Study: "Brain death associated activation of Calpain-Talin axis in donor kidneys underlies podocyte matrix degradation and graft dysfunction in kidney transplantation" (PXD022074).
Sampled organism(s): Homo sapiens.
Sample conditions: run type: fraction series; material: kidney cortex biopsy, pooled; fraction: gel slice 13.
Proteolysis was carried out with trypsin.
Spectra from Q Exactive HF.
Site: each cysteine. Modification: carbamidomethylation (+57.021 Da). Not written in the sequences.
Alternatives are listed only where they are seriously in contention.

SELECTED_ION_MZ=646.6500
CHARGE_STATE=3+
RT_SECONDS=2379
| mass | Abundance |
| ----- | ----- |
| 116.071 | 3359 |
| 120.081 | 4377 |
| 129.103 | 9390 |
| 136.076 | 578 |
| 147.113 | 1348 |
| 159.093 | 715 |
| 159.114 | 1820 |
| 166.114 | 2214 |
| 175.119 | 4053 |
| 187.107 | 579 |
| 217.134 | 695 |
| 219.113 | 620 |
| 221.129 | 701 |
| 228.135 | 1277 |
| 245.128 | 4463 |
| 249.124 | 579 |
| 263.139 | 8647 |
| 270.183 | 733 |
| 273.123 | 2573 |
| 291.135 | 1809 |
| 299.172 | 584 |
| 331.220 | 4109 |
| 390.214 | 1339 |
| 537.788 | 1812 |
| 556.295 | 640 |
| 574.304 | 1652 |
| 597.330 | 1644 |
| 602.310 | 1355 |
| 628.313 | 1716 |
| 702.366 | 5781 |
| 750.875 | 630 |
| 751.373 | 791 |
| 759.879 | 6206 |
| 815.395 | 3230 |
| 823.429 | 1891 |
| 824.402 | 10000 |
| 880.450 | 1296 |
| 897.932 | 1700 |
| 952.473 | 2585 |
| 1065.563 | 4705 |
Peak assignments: {"y14(2+)": 824.402, "a2": 263.139, "y13(2+)": 759.879, "y12(2+)": 702.366, "immonium F": 120.081, "y2": 331.220, "y1": 175.119, "a1": 116.071, "y14-H2O(2+)": 815.395, "b2-H2O": 273.123, "y2(2+)": 166.114, "y9(2+)": 537.788, "b2": 291.135, "y15(2+)": 897.932, "y4": 574.304, "y10(2+)": 602.310, "y13-NH3(2+)": 751.373, "y4-H2O": 556.295, "y13-H2O(2+)": 750.875}
Call: [Acetyl]-TFEDISEKGSLDQDRR (high)
Modifications: acetylation on the N-terminus
Molecular formula: C80H128N24O32
Calculated monoisotopic mass: 1936.9126 Da
Precursor mass error: +8.0 ppm
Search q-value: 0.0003
Protein's organism: Homo sapiens
Neutral mass: 1936.928 Da
Residues the ladder does not order: I5-S6, K8-D12, Q13-D14